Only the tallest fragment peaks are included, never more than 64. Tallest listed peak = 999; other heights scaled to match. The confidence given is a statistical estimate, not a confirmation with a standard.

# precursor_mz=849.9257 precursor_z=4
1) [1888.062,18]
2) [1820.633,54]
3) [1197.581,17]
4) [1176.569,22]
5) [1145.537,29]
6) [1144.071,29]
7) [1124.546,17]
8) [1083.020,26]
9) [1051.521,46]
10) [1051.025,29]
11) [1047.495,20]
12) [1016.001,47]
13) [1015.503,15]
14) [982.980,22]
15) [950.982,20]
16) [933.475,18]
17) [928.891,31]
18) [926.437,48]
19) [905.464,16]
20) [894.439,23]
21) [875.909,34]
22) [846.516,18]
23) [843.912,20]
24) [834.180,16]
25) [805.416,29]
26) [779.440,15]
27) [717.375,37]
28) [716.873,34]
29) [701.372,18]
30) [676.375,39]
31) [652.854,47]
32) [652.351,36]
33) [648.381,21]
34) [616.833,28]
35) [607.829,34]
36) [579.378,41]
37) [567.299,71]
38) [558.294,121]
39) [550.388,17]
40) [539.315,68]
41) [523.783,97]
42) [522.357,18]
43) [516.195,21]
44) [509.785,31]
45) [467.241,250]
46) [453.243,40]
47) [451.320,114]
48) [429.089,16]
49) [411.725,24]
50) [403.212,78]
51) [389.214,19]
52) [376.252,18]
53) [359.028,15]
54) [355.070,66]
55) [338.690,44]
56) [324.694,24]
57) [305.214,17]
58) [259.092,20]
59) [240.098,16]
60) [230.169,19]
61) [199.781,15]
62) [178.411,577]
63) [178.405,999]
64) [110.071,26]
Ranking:
1. [TMTpro]-AYHEQLSVAEITNAC[Carbamidomethyl]FEPANQM[Oxidation]VK[TMTpro] with a sodium ion in place of a proton (+21.982 Da) (unlocalised), probability 90%
Explained peaks:
imm H	110.071
cleaved tag	305.214
b3 2+	338.690
b1	376.252
b4 2+	403.212
y1	451.320
b5 2+	467.241
b6 2+	523.783
b2	539.315
y2	550.388
b7-H2O 2+	558.294
b7 2+	567.299
b8-H2O 2+	607.829
b8 2+	616.833
a3	648.381
b9 2+	652.351
b9 2+ M+1	652.854
b3	676.375
b10 2+	716.873
b10 2+ M+1	717.375
b4	805.416
y12-CH4SO 2+	843.912
y12 2+	875.909
y13-CH4SO 2+	894.439
y13 2+	926.437
b5	933.475
y14-CH4SO 2+	950.982
y14 2+	982.980
y15-CH4SO 2+	1015.503
y15 2+	1047.495
y16-CH4SO 2+	1051.025
y16-CH4SO 2+ M+1	1051.521
y16 2+	1083.020
b17 2+	1145.537

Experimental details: Sample: Homo sapiens. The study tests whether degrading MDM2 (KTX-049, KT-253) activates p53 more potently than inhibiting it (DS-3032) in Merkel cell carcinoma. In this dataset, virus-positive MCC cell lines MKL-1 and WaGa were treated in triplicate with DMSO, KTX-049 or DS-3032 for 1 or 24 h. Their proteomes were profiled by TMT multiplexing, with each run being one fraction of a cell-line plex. The protease used was trypsin. Measured on Orbitrap Fusion Lumos (HCD).